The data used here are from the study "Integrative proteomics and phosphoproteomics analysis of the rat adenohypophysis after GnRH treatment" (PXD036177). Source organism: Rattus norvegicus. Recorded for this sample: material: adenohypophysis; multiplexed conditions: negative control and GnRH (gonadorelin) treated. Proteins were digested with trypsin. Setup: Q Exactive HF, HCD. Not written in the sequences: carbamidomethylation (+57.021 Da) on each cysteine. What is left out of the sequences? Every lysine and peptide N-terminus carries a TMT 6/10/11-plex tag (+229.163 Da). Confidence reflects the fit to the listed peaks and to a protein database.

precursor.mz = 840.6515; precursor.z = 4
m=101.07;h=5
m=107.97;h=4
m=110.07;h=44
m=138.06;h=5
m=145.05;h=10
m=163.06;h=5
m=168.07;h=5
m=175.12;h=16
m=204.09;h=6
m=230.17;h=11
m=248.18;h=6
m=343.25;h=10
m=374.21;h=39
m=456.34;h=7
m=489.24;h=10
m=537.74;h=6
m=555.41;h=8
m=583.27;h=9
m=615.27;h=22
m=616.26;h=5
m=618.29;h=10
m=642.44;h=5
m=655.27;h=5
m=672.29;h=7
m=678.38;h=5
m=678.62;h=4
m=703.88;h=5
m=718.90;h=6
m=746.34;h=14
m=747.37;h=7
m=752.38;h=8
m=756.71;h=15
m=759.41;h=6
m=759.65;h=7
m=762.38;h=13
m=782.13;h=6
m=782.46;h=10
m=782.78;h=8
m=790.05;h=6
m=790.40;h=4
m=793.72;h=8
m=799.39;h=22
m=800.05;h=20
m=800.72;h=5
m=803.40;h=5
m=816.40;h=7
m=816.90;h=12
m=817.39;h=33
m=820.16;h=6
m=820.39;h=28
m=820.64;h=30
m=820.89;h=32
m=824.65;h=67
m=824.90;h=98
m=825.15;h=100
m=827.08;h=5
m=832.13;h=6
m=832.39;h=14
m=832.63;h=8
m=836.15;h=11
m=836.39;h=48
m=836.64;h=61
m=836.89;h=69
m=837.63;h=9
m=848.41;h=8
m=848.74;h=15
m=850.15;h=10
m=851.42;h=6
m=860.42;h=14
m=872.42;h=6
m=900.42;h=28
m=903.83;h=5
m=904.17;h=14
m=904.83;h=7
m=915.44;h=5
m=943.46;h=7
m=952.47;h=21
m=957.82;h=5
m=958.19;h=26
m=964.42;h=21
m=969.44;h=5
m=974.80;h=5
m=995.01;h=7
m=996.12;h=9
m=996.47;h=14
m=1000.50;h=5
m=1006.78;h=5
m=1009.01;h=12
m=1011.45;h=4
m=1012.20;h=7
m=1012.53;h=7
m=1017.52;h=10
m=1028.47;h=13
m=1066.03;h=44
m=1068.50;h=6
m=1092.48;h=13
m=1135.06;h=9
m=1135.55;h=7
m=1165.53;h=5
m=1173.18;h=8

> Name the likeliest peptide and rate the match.
LLVSMCQGNRDESPSINHQM[+15.9949]AQEDAQR (confidence 0.99)

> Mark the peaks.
{"101.07": "Imm-Q", "110.07": "Imm-H", "175.12": "y1", "230.17": "tag ion", "343.25": "b1", "374.21": "y3", "456.34": "b2", "489.24": "y4", "537.74": "y9-H2O²⁺", "555.41": "b3", "583.27": "y10-CH4SO²⁺", "615.27": "y10²⁺", "618.29": "y5", "642.44": "b4", "672.29": "y11²⁺", "746.34": "y6", "752.38": "b11²⁺", "756.71": "b18³⁺", "799.39": "b19³⁺", "816.90": "b12²⁺", "817.39": "y7", "824.65": "precursor-CH4SO⁴⁺", "824.90": "precursor-CH4SO⁴⁺ isotope", "825.15": "precursor-CH4SO⁴⁺ 2nd isotope", "836.15": "precursor-H2O⁴⁺", "836.39": "precursor-NH3⁴⁺", "836.64": "precursor-NH3⁴⁺ isotope", "836.89": "precursor-NH3⁴⁺ 2nd isotope", "848.41": "b20³⁺", "848.74": "b20³⁺ isotope", "851.42": "b13-H2O²⁺", "860.42": "b13²⁺", "900.42": "y8-CH4SO", "943.46": "b15-H2O²⁺", "952.47": "b15²⁺", "964.42": "y8", "996.12": "b24³⁺", "1000.50": "b16-NH3²⁺", "1009.01": "b16²⁺", "1028.47": "y9-CH4SO", "1066.03": "b17²⁺", "1092.48": "y9", "1165.53": "y10-CH4SO"}

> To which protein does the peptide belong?
Annexin (Anxa7, F7F6D1), residues 331 to 357.